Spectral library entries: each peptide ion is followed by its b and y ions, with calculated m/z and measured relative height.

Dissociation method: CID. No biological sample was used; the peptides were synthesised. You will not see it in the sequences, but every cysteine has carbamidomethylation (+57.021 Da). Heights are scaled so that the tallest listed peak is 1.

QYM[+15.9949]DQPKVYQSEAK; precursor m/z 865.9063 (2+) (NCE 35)
mz: 292.129, int: 0.02 [b2+]
mz: 347.193, int: 0.03 [y3+]
mz: 434.225, int: 0.09 [y4+]
mz: 439.165, int: 0.04 [b3+]
mz: 525.285, int: 0.02 [y9++]
mz: 554.192, int: 0.16 [b4+]
mz: 562.283, int: 0.08 [y5+]
mz: 585.268, int: 0.01 [b9++]
mz: 589.314, int: 0.22 [y10++]
mz: 646.828, int: 0.01 [y11++]
mz: 649.298, int: 0.01 [b10++]
mz: 682.250, int: 0.16 [b5+]
mz: 692.814, int: 0.02 [b11++]
mz: 720.345, int: 0.24 [y12++]
mz: 725.346, int: 0.41 [y6+]
mz: 757.335, int: 0.03 [b12++]
mz: 779.303, int: 0.03 [b6+]
mz: 792.854, int: 0.22 [b13++]
mz: 907.398, int: 0.03 [b7+]
mz: 952.510, int: 0.04 [y8+]
mz: 1006.466, int: 0.08 [b8+]
mz: 1049.563, int: 1.00 [y9+]
mz: 1169.530, int: 0.05 [b9+]
mz: 1177.621, int: 0.37 [y10+]
mz: 1292.648, int: 0.13 [y11+]
mz: 1297.588, int: 0.04 [b10+]
mz: 1384.620, int: 0.02 [b11+]
mz: 1439.683, int: 0.03 [y12+]
mz: 1513.663, int: 0.13 [b12+]
mz: 1584.700, int: 0.03 [b13+]
mz: 1602.747, int: 0.01 [y13+]

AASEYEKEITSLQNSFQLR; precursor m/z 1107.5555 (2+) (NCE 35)
mz: 359.156, int: 0.01 [b4+]
mz: 416.262, int: 0.04 [y3+]
mz: 511.245, int: 0.01 [b9++]
mz: 522.219, int: 0.03 [b5+]
mz: 563.330, int: 0.05 [y4+]
mz: 597.317, int: 0.01 [y10++]
mz: 605.285, int: 0.01 [b11++]
mz: 650.362, int: 0.11 [y5+]
mz: 651.262, int: 0.09 [b6+]
mz: 718.381, int: 0.01 [y12++]
mz: 764.405, int: 0.28 [y6+]
mz: 779.357, int: 0.05 [b7+]
mz: 782.428, int: 0.08 [y13++]
mz: 782.878, int: 0.08 [b14++]
mz: 826.394, int: 0.01 [b15++]
mz: 846.949, int: 0.06 [y14++]
mz: 892.464, int: 0.40 [y7+]
mz: 908.400, int: 0.28 [b8+]
mz: 928.481, int: 0.14 [y15++]
mz: 1005.548, int: 0.26 [y8+]
mz: 1020.500, int: 0.01 [b18++]
mz: 1021.484, int: 0.35 [b9+]
mz: 1036.518, int: 0.15 [y17++]
mz: 1072.037, int: 0.03 [y18++]
mz: 1092.580, int: 0.50 [y9+]
mz: 1122.531, int: 0.09 [b10+]
mz: 1193.627, int: 1.00 [y10+]
mz: 1209.563, int: 0.07 [b11+]
mz: 1306.711, int: 0.60 [y11+]
mz: 1322.647, int: 0.10 [b12+]
mz: 1435.754, int: 0.61 [y12+]
mz: 1450.706, int: 0.06 [b13+]
mz: 1563.849, int: 0.23 [y13+]
mz: 1564.749, int: 0.15 [b14+]
mz: 1651.781, int: 0.02 [b15+]
mz: 1692.891, int: 0.08 [y14+]
mz: 1798.849, int: 0.01 [b16+]
mz: 1855.955, int: 0.02 [y15+]
mz: 1926.908, int: 0.02 [b17+]
mz: 1984.997, int: 0.01 [y16+]

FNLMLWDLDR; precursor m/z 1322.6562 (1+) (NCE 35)
mz: 375.203, int: 0.02 [b3+]
mz: 403.230, int: 1.00 [y3+]
mz: 506.243, int: 0.08 [b4+]
mz: 518.257, int: 0.22 [y4+]
mz: 619.327, int: 0.26 [b5+]
mz: 704.336, int: 0.21 [y5+]
mz: 805.407, int: 0.42 [b6+]
mz: 817.420, int: 0.28 [y6+]
mz: 920.433, int: 0.46 [b7+]
mz: 948.461, int: 0.37 [y7+]
mz: 1033.518, int: 0.41 [b8+]
mz: 1061.545, int: 0.60 [y8+]
mz: 1148.544, int: 0.32 [b9+]
mz: 1175.588, int: 0.11 [y9+]

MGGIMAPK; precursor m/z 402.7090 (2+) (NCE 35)
mz: 147.113, int: 0.03 [y1+]
mz: 189.069, int: 0.11 [b2+]
mz: 244.166, int: 0.11 [y2+]
mz: 246.091, int: 0.07 [b3+]
mz: 280.167, int: 0.01 [y5++]
mz: 315.203, int: 0.11 [y3+]
mz: 337.189, int: 0.01 [y7++]
mz: 359.175, int: 0.12 [b4+]
mz: 446.243, int: 0.28 [y4+]
mz: 490.215, int: 0.04 [b5+]
mz: 559.327, int: 0.06 [y5+]
mz: 561.252, int: 0.06 [b6+]
mz: 616.349, int: 0.34 [y6+]
mz: 658.305, int: 0.02 [b7+]
mz: 673.370, int: 1.00 [y7+]

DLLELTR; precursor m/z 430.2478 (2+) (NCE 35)
mz: 175.119, int: 0.03 [y1+]
mz: 229.118, int: 0.55 [b2+]
mz: 259.650, int: 0.01 [y4++]
mz: 276.167, int: 0.13 [y2+]
mz: 316.192, int: 0.15 [y5++]
mz: 342.202, int: 0.30 [b3+]
mz: 372.734, int: 0.01 [y6++]
mz: 389.251, int: 0.30 [y3+]
mz: 471.245, int: 0.16 [b4+]
mz: 518.293, int: 0.72 [y4+]
mz: 584.329, int: 0.08 [b5+]
mz: 631.377, int: 1.00 [y5+]
mz: 685.377, int: 0.03 [b6+]
mz: 744.461, int: 0.01 [y6+]

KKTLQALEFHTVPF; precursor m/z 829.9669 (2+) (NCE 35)
mz: 257.197, int: 0.01 [b2+]
mz: 263.139, int: 0.09 [y2+]
mz: 358.245, int: 0.01 [b3+]
mz: 362.207, int: 0.01 [y3+]
mz: 392.258, int: 0.01 [b7++]
mz: 463.255, int: 0.01 [y4+]
mz: 471.329, int: 0.01 [b4+]
mz: 495.258, int: 0.01 [y8++]
mz: 530.313, int: 0.01 [b9++]
mz: 598.843, int: 0.02 [b10++]
mz: 599.388, int: 0.02 [b5+]
mz: 600.314, int: 0.02 [y5+]
mz: 649.367, int: 0.07 [b11++]
mz: 651.348, int: 0.01 [y11++]
mz: 670.425, int: 0.02 [b6+]
mz: 698.901, int: 1.00 [b12++]
mz: 701.872, int: 0.01 [y12++]
mz: 747.382, int: 0.10 [y6+]
mz: 747.427, int: 0.10 [b13++]
mz: 765.919, int: 0.05 [y13++]
mz: 783.509, int: 0.04 [b7+]
mz: 876.425, int: 0.02 [y7+]
mz: 912.551, int: 0.05 [b8+]
mz: 989.509, int: 0.01 [y8+]
mz: 1059.620, int: 0.03 [b9+]
mz: 1060.546, int: 0.02 [y9+]
mz: 1188.605, int: 0.01 [y10+]
mz: 1196.679, int: 0.03 [b10+]
mz: 1297.726, int: 0.03 [b11+]
mz: 1301.689, int: 0.01 [y11+]
mz: 1396.795, int: 0.34 [b12+]
mz: 1402.737, int: 0.01 [y12+]
mz: 1530.832, int: 0.01 [y13+]

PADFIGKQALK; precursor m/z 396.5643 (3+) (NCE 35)
mz: 147.113, int: 0.10 [y1+]
mz: 166.121, int: 0.01 [y3++]
mz: 169.097, int: 0.05 [b2+]
mz: 230.150, int: 0.01 [y4++]
mz: 260.197, int: 0.02 [y2+]
mz: 284.124, int: 0.15 [b3+]
mz: 294.197, int: 0.02 [y5++]
mz: 322.708, int: 0.10 [y6++]
mz: 331.234, int: 0.04 [y3+]
mz: 365.200, int: 0.01 [b7++]
mz: 379.250, int: 0.04 [y7++]
mz: 429.229, int: 0.03 [b8++]
mz: 431.193, int: 0.20 [b4+]
mz: 452.784, int: 0.25 [y8++]
mz: 459.293, int: 0.09 [y4+]
mz: 464.748, int: 0.09 [b9++]
mz: 510.298, int: 0.42 [y9++]
mz: 521.290, int: 0.02 [b10++]
mz: 544.277, int: 0.11 [b5+]
mz: 545.816, int: 1.00 [y10++]
mz: 587.388, int: 0.03 [y5+]
mz: 601.298, int: 0.02 [b6+]
mz: 644.409, int: 0.19 [y6+]
mz: 729.393, int: 0.02 [b7+]
mz: 757.493, int: 0.02 [y7+]
mz: 857.452, int: 0.01 [b8+]
mz: 904.561, int: 0.01 [y8+]
mz: 928.489, int: 0.03 [b9+]
mz: 1019.588, int: 0.01 [y9+]

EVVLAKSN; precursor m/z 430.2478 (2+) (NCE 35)
mz: 133.061, int: 0.01 [y1+]
mz: 220.093, int: 0.05 [y2+]
mz: 229.118, int: 0.12 [b2+]
mz: 266.658, int: 0.02 [y5++]
mz: 316.192, int: 0.18 [y6++]
mz: 328.187, int: 0.08 [b3+]
mz: 348.188, int: 1.00 [y3+]
mz: 365.727, int: 0.01 [y7++]
mz: 419.225, int: 0.60 [y4+]
mz: 441.271, int: 0.03 [b4+]
mz: 512.308, int: 0.03 [b5+]
mz: 532.309, int: 0.37 [y5+]
mz: 631.377, int: 0.27 [y6+]
mz: 640.403, int: 0.01 [b6+]
mz: 727.435, int: 0.01 [b7+]

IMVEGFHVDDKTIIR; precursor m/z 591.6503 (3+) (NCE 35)
mz: 175.119, int: 0.01 [y1+]
mz: 201.147, int: 0.01 [y3++]
mz: 245.132, int: 0.06 [b2+]
mz: 288.203, int: 0.01 [y2+]
mz: 315.719, int: 0.01 [y5++]
mz: 344.200, int: 0.01 [b3+]
mz: 373.232, int: 0.04 [y6++]
mz: 401.287, int: 0.01 [y3+]
mz: 407.699, int: 0.01 [b7++]
mz: 430.745, int: 0.01 [y7++]
mz: 457.234, int: 0.01 [b8++]
mz: 473.243, int: 0.01 [b4+]
mz: 480.280, int: 0.01 [y8++]
mz: 502.335, int: 0.02 [y4+]
mz: 514.747, int: 0.01 [b9++]
mz: 530.264, int: 0.01 [b5+]
mz: 548.809, int: 0.02 [y9++]
mz: 622.343, int: 0.02 [y10++]
mz: 630.430, int: 0.01 [y5+]
mz: 636.308, int: 0.02 [b11++]
mz: 650.854, int: 0.12 [y11++]
mz: 677.333, int: 0.01 [b6+]
mz: 686.832, int: 0.01 [b12++]
mz: 715.375, int: 0.19 [y12++]
mz: 743.374, int: 0.01 [b13++]
mz: 745.457, int: 0.01 [y6+]
mz: 764.910, int: 1.00 [y13++]
mz: 799.916, int: 0.01 [b14++]
mz: 814.392, int: 0.01 [b7+]
mz: 830.430, int: 0.18 [y14++]
mz: 860.484, int: 0.01 [y7+]
mz: 913.460, int: 0.01 [b8+]
mz: 959.552, int: 0.01 [y8+]
mz: 1028.487, int: 0.02 [b9+]
mz: 1096.611, int: 0.01 [y9+]
mz: 1143.514, int: 0.01 [b10+]
mz: 1271.609, int: 0.01 [b11+]
mz: 1300.701, int: 0.01 [y11+]

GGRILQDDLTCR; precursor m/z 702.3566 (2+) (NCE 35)
mz: 271.151, int: 0.06 [b3+]
mz: 313.193, int: 0.01 [b6++]
mz: 335.150, int: 0.04 [y2+]
mz: 428.220, int: 0.02 [b8++]
mz: 436.197, int: 0.05 [y3+]
mz: 454.201, int: 0.02 [y7++]
mz: 484.762, int: 0.05 [b9++]
mz: 497.319, int: 0.03 [b5+]
mz: 535.285, int: 0.03 [b10++]
mz: 549.281, int: 0.91 [y4+]
mz: 567.285, int: 0.01 [y9++]
mz: 625.378, int: 0.11 [b6+]
mz: 645.335, int: 0.07 [y10++]
mz: 664.308, int: 0.77 [y5+]
mz: 673.846, int: 0.26 [y11++]
mz: 740.405, int: 0.74 [b7+]
mz: 779.335, int: 0.16 [y6+]
mz: 855.432, int: 1.00 [b8+]
mz: 907.394, int: 0.13 [y7+]
mz: 968.516, int: 0.08 [b9+]
mz: 1020.478, int: 0.10 [y8+]
mz: 1069.564, int: 0.08 [b10+]
mz: 1133.562, int: 0.09 [y9+]
mz: 1229.594, int: 0.07 [b11+]

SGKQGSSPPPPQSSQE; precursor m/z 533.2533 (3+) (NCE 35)
mz: 201.111, int: 0.01 [b4++]
mz: 273.138, int: 0.02 [b6++]
mz: 273.156, int: 0.02 [b3+]
mz: 276.119, int: 0.05 [y2+]
mz: 316.654, int: 0.06 [b7++]
mz: 363.151, int: 0.01 [y3+]
mz: 365.180, int: 0.07 [b8++]
mz: 401.214, int: 0.02 [b4+]
mz: 413.706, int: 0.14 [b9++]
mz: 450.183, int: 0.05 [y4+]
mz: 458.236, int: 0.03 [b5+]
mz: 462.233, int: 0.07 [b10++]
mz: 510.759, int: 0.04 [b11++]
mz: 545.268, int: 0.02 [b6+]
mz: 574.788, int: 0.12 [b12++]
mz: 578.242, int: 0.01 [y5+]
mz: 618.304, int: 0.07 [b13++]
mz: 632.300, int: 0.13 [b7+]
mz: 661.820, int: 0.22 [b14++]
mz: 675.294, int: 0.04 [y6+]
mz: 725.850, int: 1.00 [b15++]
mz: 729.353, int: 0.02 [b8+]
mz: 755.860, int: 0.03 [y15++]
mz: 772.347, int: 0.07 [y7+]
mz: 826.405, int: 0.01 [b9+]
mz: 869.400, int: 0.03 [y8+]
mz: 966.453, int: 0.03 [y9+]
mz: 1053.485, int: 0.01 [y10+]
mz: 1148.569, int: 0.01 [b12+]
mz: 1197.538, int: 0.01 [y12+]